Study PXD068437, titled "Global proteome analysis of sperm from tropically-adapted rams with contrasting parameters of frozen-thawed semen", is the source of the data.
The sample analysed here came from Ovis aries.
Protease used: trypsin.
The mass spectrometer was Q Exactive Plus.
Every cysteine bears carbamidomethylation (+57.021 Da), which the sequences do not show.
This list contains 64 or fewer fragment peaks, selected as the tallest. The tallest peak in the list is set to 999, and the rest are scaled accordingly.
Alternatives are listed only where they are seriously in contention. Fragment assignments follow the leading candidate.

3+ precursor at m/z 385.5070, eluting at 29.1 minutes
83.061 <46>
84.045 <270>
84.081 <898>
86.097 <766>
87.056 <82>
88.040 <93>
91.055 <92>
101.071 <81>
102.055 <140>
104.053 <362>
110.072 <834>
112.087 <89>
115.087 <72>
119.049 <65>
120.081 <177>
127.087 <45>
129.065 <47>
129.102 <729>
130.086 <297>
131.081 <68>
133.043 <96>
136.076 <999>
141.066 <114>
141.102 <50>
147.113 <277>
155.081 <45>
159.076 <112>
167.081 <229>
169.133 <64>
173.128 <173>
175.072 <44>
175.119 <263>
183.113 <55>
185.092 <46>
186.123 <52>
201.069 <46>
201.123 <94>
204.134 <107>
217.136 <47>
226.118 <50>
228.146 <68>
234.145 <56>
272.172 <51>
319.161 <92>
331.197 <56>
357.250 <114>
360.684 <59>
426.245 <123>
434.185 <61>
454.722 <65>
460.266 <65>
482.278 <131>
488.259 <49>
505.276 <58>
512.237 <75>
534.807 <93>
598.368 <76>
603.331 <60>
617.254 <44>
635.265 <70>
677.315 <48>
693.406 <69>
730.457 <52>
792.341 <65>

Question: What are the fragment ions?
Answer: 147.113 (y1) | 204.134 (y2) | 505.276 (y5) | 454.722 (y8(2+)) | 512.237 (y9(2+)) | 129.102 (y1-18) | 130.086 (y1-17) | 186.123 (y2-18) | 84.081 (Imm-K-17) | 88.040 (Imm-D) | 104.053 (Imm-M) | 112.087 (Imm-R-17) | 120.081 (Imm-F) | 133.043 (Imm-C(cam))

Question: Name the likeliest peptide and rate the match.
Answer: MDSCRPGFGK (firm, 99%)